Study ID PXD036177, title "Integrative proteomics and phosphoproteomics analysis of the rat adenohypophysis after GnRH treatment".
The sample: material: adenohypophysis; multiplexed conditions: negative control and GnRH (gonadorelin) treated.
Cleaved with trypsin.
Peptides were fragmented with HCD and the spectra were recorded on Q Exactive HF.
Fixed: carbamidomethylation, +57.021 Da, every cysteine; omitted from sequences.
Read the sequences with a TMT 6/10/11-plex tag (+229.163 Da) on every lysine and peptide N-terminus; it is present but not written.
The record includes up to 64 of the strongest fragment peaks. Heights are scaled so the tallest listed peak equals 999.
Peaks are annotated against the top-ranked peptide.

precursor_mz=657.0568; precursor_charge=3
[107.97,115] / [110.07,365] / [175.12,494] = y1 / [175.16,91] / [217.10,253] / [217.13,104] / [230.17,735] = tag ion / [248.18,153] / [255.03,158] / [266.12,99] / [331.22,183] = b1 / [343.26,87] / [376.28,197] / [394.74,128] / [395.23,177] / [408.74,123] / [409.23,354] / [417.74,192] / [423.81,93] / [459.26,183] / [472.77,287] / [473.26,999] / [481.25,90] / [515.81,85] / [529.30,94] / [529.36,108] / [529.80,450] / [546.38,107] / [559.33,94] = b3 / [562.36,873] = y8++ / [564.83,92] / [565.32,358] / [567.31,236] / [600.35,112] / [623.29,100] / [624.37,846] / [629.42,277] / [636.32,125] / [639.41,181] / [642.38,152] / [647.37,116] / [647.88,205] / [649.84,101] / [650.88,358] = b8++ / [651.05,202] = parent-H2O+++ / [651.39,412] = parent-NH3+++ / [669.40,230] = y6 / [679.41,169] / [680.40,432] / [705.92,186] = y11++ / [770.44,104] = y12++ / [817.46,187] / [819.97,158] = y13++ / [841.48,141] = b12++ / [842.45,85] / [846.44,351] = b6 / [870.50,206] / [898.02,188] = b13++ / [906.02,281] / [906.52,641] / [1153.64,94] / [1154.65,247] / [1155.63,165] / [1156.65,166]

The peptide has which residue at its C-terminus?
Arginine (R).

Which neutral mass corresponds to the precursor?
1968.149 Da, i.e. (m/z − 1.00728) × 3.

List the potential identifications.
TVEGTEPKPQGVIR
Match probability: 0.99

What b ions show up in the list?
b1, b3, b6, b8, b12 and b13.

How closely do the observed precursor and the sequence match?
The error is +3.9 ppm, given a calculated m/z of 657.0543.

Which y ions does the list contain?
y1, y6, y8, y11, y12 and y13.